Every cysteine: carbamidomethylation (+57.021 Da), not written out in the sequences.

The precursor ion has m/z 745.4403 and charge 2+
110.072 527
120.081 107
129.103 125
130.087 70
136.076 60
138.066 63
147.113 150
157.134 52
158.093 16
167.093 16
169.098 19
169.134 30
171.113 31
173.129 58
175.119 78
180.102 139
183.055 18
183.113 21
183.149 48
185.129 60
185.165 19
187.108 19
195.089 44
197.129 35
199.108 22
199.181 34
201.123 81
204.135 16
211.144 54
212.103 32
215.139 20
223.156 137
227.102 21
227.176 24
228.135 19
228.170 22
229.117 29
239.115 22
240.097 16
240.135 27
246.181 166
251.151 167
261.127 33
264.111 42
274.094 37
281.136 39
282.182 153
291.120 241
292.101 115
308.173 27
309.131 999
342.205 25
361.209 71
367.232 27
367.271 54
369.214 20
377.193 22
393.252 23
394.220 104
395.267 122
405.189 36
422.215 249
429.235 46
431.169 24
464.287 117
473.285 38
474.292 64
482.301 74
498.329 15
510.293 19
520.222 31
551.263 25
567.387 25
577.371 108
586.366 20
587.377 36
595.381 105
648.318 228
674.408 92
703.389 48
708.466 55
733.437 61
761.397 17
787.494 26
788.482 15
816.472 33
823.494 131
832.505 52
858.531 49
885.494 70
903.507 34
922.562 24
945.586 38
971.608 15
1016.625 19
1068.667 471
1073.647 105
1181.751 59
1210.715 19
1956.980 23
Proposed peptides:
- NGHLPLAISLIDVK, 99%
Calculated monoisotopic mass: 1488.8664 Da
Intensity explained: 70%
Bonds covered: 11 of 13
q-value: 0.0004
Observed mass: 1488.866 Da
Residues whose order the peaks leave open: N1-H3
Peak labels: H immonium = 110.07; y1-H2O = 129.10; y1-NH3 = 130.09; y1 = 147.11; int(LA-CO) = 157.13; int(GH-CO) = 167.09; int(IS-CO) = 173.13; int(IS-H2O) = 183.11; int(LP-CO) = 183.15; int(LA) = 185.13; int(GH) = 195.09; int(LI-CO) = 199.18; int(IS) = 201.12; int(LP) = 211.14; int(HL-CO) = 223.16; int(LI) = 227.18; y2-H2O = 228.17; int(ID) = 229.12; y2 = 246.18; int(HL) = 251.15; a3 = 281.14; int(PLA) = 282.18; b3-H2O = 291.12; b3-NH3 = 292.10; int(GHL) = 308.17; b3 = 309.13; int(LID) = 342.21; y3 = 361.21; a4 = 394.22; int(LPLA) = 395.27; b4-NH3 = 405.19; b4 = 422.22; int(SLID) = 429.24; y4 = 474.29; int(PLAIS) = 482.30; y5 = 587.38; int(PLAISL) = 595.38; y6 = 674.41; b7 = 703.39; y7 = 787.49; a8 = 788.48; b8 = 816.47; y8 = 858.53; b9-H2O = 885.49; b9 = 903.51; y9 = 971.61; y10 = 1068.67; y11 = 1181.75

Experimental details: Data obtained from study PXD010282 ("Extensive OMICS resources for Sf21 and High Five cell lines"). Organisms in this study: Spodoptera frugiperda and Trichoplusia ni. Peptides were generated by digestion with trypsin. The peak lists were processed by MaxQuant, which moves fragments of known charge to their 1+ m/z.